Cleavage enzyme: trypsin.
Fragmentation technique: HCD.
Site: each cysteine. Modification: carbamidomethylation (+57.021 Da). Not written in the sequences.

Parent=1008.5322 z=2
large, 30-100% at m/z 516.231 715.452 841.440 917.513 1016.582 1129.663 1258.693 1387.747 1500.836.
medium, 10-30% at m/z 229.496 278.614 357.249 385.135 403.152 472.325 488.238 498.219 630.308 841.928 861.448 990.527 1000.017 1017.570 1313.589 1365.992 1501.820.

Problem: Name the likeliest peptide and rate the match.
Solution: {"EADSLIEELVSDKDAIIR": "99%"}

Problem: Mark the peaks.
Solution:
385.135: b4-H2O+
403.152: b4+
472.325: y4+
488.238: a5+
498.219: b5-H2O+
516.231: b5+
715.452: y6+
917.513: y8+
1000.017: precursor-NH3++
1016.582: y9+
1129.663: y10+
1258.693: y11+
1387.747: y12+
1500.836: y13+

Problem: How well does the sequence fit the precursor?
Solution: theoretical_mz=1008.5284; error=+3.8 ppm.

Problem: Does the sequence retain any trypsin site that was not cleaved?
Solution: No cut occurred after K13, so the count is 1.

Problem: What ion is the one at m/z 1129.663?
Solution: The ion y10+ gives the peak at m/z 1129.663; it corresponds to the last 10 residues (LVSDKDAIIR), charge 1+.